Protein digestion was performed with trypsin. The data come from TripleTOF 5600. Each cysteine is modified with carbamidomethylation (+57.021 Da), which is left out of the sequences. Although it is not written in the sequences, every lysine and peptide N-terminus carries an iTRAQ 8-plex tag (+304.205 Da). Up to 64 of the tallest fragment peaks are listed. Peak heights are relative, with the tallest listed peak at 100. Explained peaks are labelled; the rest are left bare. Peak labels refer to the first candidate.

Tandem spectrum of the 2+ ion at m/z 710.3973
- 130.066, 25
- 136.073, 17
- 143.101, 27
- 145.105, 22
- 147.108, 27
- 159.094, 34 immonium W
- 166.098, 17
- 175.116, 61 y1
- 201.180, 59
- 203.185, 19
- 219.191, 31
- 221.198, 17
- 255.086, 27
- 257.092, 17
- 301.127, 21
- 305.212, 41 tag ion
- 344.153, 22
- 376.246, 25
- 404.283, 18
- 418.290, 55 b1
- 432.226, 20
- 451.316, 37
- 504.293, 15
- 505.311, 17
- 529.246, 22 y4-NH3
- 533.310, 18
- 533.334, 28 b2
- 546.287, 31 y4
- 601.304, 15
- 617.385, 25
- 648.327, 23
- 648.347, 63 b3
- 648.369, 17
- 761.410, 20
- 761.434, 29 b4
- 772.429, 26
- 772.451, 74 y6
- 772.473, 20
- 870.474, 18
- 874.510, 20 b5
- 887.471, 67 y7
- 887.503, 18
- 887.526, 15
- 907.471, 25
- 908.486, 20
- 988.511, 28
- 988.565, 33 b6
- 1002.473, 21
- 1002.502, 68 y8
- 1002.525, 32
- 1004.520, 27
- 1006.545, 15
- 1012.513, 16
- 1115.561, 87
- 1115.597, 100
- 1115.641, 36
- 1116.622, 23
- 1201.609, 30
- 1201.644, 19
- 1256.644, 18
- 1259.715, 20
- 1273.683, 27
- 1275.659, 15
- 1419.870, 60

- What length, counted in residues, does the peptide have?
  9 residues in total.

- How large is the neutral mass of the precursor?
  1418.780 Da, where the mass equals 2 times (m/z − 1.00728).

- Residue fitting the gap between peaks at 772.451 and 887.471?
  Delta = 115.020; match: aspartate (D) (residue mass 115.027).

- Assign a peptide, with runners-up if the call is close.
  #1 LDDLINWAR, probability 99%

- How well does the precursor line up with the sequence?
  Taking 710.3985 as the calculated m/z, the error equals -1.7 ppm.

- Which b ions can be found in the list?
  b1, b2, b3, b4, b5 and b6.

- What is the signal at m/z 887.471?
  mz=887.471; ion=y7; description=the last 7 residues (DLINWAR), charge 1+

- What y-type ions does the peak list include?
  y1, y4, y6, y7 and y8.